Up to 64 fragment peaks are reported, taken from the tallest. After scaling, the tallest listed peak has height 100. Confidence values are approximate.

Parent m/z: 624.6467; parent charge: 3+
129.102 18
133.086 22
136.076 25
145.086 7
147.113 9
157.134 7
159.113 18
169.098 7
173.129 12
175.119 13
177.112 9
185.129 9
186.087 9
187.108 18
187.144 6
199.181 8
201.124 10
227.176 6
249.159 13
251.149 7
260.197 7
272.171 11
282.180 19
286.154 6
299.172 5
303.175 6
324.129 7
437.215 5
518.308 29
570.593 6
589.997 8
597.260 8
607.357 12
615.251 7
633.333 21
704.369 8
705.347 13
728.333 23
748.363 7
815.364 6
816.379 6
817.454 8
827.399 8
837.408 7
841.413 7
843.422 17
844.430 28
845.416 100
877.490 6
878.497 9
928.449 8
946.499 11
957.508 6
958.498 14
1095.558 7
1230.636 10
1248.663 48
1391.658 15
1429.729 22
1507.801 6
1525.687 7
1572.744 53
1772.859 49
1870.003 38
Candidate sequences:
* VSLYQDAHIPDN[Deamidated]FVPR, probability 0.99
Mods: deamidation on N12
Calculated monoisotopic mass: 1870.9214 Da
Precursor error: -1.7 ppm
Peak assignments: immonium Y (136.076), a2 (159.113), b2-H2O (169.098), SL-CO internal (173.129), y1 (175.119), b2 (187.108), SL internal (201.124), HI internal (251.149), y2 (272.171), b3-H2O (282.180), DAH internal (324.129), DAHI internal (437.215), y4 (518.308), y5 (633.333), y12²⁺ (705.347), y6 (748.363), y7-H2O (827.399), y14²⁺ (843.422), y7 (845.416), y8 (958.498), y9 (1095.558), y12-H2O (1391.658), y13 (1572.744), y15 (1772.859)

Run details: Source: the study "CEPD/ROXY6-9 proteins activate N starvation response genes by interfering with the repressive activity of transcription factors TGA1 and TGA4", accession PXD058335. Sample from Arabidopsis thaliana. Roots labeled with 150 µM biotin for 1 h; streptavidin bead enrichment of biotinylated proteins, SDS-PAGE in-gel trypsin digest, C18 StageTip cleanup; nanoLC-MS/MS on Q Exactive HF, DDA top10 HCD. Recorded for this sample: strain: Col-0; material: root; treatment: biotin 150 µM, 1 h; extract: streptavidin pull-down of biotinylated proteins. The protease here was trypsin. Measured on Q Exactive HF. Where isotope peaks gave a fragment's charge, it was converted to its singly charged m/z.